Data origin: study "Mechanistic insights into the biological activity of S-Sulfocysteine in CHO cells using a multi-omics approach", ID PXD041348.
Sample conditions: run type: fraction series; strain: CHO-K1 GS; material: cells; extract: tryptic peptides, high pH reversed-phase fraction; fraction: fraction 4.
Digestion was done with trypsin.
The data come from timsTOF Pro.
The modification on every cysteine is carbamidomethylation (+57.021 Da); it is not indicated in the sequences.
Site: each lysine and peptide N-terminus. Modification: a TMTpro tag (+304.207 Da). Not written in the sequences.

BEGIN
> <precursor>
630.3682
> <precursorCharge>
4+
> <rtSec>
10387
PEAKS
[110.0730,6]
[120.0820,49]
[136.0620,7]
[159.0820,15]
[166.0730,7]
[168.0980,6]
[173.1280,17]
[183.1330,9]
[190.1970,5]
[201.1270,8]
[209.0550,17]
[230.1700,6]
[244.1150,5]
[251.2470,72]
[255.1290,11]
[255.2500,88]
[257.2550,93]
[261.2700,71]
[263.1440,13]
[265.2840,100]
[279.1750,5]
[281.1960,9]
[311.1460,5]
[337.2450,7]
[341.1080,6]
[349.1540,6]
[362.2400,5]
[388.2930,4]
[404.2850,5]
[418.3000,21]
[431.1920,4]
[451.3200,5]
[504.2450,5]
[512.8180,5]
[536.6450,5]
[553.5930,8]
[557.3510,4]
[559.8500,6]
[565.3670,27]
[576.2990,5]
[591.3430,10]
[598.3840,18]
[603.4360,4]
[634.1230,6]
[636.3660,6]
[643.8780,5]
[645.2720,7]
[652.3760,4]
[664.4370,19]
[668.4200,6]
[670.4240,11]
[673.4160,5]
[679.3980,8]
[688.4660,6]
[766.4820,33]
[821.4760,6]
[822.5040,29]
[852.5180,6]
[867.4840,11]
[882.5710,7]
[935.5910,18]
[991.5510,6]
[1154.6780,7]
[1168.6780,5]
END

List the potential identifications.
LFVTGLFSLNQDIPAFK (prob. 0.99)

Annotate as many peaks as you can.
[(120.0820, "Imm-F"), (418.3000, "b1"), (451.3200, "y1"), (565.3670, "b2"), (598.3840, "y2"), (664.4370, "b3"), (766.4820, "y4"), (822.5040, "b5"), (935.5910, "b6")]